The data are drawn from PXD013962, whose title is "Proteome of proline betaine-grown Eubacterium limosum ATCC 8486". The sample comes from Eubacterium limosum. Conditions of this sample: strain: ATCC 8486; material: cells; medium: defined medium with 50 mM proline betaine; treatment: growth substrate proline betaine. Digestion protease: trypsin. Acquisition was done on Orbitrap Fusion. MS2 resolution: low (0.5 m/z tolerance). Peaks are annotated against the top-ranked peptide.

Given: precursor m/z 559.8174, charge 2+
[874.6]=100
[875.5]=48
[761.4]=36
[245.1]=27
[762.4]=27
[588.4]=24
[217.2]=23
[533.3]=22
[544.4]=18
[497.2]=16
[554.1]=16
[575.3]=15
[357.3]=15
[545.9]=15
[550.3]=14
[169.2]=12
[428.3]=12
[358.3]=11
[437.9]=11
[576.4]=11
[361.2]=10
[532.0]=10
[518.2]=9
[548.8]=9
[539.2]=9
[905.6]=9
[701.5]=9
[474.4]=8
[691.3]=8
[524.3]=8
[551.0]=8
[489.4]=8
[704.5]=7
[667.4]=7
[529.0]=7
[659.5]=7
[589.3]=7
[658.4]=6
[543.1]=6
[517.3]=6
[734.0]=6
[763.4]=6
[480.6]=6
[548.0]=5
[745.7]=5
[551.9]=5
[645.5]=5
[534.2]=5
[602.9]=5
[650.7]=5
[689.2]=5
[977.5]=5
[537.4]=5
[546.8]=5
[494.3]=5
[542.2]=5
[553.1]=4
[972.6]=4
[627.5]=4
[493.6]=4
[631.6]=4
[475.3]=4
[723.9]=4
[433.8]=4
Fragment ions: 217.2 -> a2; 245.1 -> b2; 357.3 -> y3; 428.3 -> y4; 437.9 -> y8²⁺; 544.4 -> b5; 551.0 -> precursor-H2O²⁺; 575.3 -> y5; 691.3 -> b6; 704.5 -> y6; 761.4 -> y7; 762.4 -> b7; 763.4 -> b7 M+1; 874.6 -> y8; 875.5 -> y8 M+1; 972.6 -> b9
Likeliest peptide: IMLGEFAPLK 0.99
Mods: none; Chemical formula: C53H87N11O13S; Calculated monoisotopic mass: 1117.6206 Da; Precursor mass error: -0.3 ppm; Matched intensity: 49%; Source protein: RNA-binding protein (B2M23_10100, A0AAC9QU67); Protein positions: 73-82; Organism: Eubacterium limosum; Observed mass: 1117.620 Da; Stretches of unproven order: I1-M2, P8-L9